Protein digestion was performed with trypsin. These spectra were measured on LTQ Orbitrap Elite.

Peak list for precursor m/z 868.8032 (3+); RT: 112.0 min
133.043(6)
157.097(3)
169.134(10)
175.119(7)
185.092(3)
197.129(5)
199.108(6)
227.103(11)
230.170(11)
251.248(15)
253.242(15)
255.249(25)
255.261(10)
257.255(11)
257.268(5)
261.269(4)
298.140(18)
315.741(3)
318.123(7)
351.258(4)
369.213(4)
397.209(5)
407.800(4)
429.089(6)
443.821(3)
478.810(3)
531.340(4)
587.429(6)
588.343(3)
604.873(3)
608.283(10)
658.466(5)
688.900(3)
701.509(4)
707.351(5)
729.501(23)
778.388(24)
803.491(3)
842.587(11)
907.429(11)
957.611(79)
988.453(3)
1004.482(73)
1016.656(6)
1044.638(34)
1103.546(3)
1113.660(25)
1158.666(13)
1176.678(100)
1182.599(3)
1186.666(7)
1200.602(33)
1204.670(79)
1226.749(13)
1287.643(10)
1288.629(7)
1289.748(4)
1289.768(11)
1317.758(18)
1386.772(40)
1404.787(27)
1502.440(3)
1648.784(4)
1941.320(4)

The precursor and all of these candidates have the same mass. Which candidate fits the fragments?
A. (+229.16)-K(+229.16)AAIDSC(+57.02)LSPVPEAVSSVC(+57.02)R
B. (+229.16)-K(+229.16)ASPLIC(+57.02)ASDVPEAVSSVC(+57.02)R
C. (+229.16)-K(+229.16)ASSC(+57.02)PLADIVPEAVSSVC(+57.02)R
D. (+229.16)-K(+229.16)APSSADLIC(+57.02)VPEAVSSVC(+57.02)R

A, which is (+229.16)-K(+229.16)AAIDSC(+57.02)LSPVPEAVSSVC(+57.02)R. Ion matches (b and y): 18 for A, 9 for B, 9 for C and 9 for D.

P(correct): 99%
Fragment annotation: immonium C(cam) = 133.043 | internal SP-CO = 157.097 | internal PV-CO = 169.134 | y1 = 175.119 | internal SP = 185.092 | internal PV = 197.129 | internal PE-CO = 199.108 | internal PE = 227.103 | tag ion = 230.170 | internal PEA = 298.140 | y2-NH3 = 318.123 | internal VPEA = 397.209 | b1 = 587.429 | y5 = 608.283 | b2 = 658.466 | a3 = 701.509 | y6 = 707.351 | b3 = 729.501 | y7 = 778.388 | b4 = 842.587 | y8 = 907.429 | b5 = 957.611 | y9 = 1004.482 | a6 = 1016.656 | b6 = 1044.638 | y10 = 1103.546 | a7 = 1176.678 | y11-H2O = 1182.599 | b7-H2O = 1186.666 | y11 = 1200.602 | b7 = 1204.670 | y12 = 1287.643 | a8 = 1289.768 | b8 = 1317.758 | b9-H2O = 1386.772 | b9 = 1404.787